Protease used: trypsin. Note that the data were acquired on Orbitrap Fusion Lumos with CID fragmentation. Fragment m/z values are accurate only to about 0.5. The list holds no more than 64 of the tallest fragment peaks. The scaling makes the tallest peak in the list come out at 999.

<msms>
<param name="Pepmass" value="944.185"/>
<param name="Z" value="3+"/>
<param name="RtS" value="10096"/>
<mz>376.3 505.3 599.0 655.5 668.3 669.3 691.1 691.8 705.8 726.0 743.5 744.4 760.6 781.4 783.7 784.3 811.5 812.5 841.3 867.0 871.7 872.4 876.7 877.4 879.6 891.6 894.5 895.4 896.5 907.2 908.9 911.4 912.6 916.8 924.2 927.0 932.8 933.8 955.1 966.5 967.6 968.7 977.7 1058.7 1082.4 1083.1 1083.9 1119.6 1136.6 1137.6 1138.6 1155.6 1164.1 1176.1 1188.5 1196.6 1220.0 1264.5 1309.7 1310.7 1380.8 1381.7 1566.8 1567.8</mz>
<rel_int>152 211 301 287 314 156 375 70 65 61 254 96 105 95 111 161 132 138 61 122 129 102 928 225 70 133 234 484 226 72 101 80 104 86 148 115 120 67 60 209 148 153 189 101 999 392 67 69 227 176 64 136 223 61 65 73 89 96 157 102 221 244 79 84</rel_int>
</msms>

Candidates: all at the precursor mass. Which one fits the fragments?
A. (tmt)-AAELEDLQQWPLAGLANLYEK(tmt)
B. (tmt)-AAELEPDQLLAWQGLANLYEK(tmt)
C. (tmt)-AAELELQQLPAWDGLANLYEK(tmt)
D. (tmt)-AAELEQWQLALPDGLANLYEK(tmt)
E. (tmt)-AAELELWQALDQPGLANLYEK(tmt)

Answer: B, (tmt)-AAELEPDQLLAWQGLANLYEK(tmt).

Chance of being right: 99%
Assigned peaks:
376.3 → y1 +K(tmt)
505.3 → y2 +E
668.3 → y3 +Y
781.4 → y4 +L
895.4 → y5 +N
966.5 → y6 +A
1136.6 → y8 +GL
726.0 → y10++ +WQ
743.5 → b5
1196.6 → b9
599.0 → b9++
1309.7 → b10 +L
655.5 → b10++
1380.8 → b11 +A
691.1 → b11++
1566.8 → b12 +W
784.3 → b12++
876.7 → b14++ +QG
968.7 → b16++ +LA
1082.4 → b18++ +NL
1164.1 → b19++ +Y
877.4 → y5-H2O
1119.6 → y8-NH3
924.2 → b15-H2O++
812.5 → a6
669.3 → y3 iso1
744.4 → b5 iso1
896.5 → y5 iso1
967.6 → y6 iso1
1137.6 → y8 iso1
1310.7 → b10 iso1
1567.8 → b12 iso1